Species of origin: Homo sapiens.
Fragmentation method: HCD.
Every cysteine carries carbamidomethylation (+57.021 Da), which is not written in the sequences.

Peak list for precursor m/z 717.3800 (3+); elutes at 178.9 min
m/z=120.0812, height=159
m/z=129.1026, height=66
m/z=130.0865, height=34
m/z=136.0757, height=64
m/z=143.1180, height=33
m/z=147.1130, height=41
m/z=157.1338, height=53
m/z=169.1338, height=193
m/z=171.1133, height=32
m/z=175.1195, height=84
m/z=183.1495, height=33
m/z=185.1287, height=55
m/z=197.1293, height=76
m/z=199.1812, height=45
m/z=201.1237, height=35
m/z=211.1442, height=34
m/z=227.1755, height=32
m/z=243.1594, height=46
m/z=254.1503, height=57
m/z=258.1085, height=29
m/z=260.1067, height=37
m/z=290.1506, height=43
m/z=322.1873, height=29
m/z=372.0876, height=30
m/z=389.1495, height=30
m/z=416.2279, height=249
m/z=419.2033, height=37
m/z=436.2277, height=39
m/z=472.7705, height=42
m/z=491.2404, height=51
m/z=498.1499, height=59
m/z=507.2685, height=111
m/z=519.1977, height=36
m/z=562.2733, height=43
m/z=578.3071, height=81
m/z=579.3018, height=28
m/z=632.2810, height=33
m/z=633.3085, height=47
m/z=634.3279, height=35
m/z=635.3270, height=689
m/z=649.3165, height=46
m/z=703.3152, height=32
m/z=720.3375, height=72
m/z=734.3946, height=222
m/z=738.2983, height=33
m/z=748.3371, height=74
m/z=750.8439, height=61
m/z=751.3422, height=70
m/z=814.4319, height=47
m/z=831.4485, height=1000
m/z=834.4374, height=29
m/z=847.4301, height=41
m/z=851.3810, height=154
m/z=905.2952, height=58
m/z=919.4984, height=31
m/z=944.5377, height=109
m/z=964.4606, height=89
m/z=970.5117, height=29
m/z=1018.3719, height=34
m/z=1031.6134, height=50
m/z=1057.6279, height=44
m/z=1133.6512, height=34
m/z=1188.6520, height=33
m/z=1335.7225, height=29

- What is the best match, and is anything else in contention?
  NKLAMQEFMILPVGAANFR (0.99)

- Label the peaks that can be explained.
  y8+ (831.4485), y6+ (635.3270), y8++ (416.2279), y7+ (734.3946), int PV-CO (169.1338), imm(F) (120.0812), y4+ (507.2685), y9+ (944.5377), y1+ (175.1195), y5+ (578.3071), int PV (197.1293), int PVG (254.1503), int LA (185.1287), int LA-CO (157.1338), y8-NH3+ (814.4319), int IL-CO (199.1812), y10+ (1057.6279), y9++ (472.7705), y3+ (436.2277), int MQ (260.1067), y3-NH3+ (419.2033), int LP (211.1442), y11+ (1188.6520), int LP-CO (183.1495), int IL (227.1755), int MQE (389.1495), int QE (258.1085), y2+ (322.1873), y12+ (1335.7225)